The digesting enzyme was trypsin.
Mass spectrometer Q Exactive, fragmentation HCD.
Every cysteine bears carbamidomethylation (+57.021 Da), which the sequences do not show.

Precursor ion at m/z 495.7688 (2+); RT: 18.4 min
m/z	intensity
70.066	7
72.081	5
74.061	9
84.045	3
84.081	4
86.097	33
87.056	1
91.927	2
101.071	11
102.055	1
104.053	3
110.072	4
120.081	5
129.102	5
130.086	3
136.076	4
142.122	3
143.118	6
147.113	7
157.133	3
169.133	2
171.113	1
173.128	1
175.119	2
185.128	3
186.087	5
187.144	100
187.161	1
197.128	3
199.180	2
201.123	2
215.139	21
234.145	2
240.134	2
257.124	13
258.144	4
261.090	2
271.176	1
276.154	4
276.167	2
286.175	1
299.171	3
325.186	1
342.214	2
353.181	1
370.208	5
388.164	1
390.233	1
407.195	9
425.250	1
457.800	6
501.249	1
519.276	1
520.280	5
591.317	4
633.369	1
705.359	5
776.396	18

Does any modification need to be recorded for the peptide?
The answer is no.

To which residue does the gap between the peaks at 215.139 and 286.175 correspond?
Here the gap is 71.036, a match for alanine (A) with its residue mass of 71.037.

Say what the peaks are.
{"y1": 147.113, "y2": 276.154, "y3": 407.195, "y4": 520.280, "y5": 591.317, "y6": 705.359, "y6^2+": 353.181, "y7": 776.396, "b2": 215.139, "b3": 286.175, "y1-H2O": 129.102, "y1-NH3": 130.086, "y2-H2O": 258.144, "b2-H2O": 197.128, "a1": 74.061, "a2": 187.144, "internal LA-CO": 157.133, "internal LA": 185.128, "internal AN": 186.087, "internal ANA": 257.124, "internal ME": 261.090, "internal LAN": 299.171, "internal LANA": 370.208, "immonium E-H2O": 84.045, "immonium K-NH3": 84.081, "immonium L/I": 86.097, "immonium N": 87.056, "immonium E": 102.055, "immonium M": 104.053}

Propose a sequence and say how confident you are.
TLANALMEK
Probability correct: 99%

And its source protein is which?
Serine hydroxymethyltransferase (glyA, A3DEB1, Acetivibrio thermocellus), residues 294 to 302.

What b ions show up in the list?
b2 and b3.

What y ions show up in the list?
y1, y2, y3, y4, y5, y6 and y7.

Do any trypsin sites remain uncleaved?
It has none.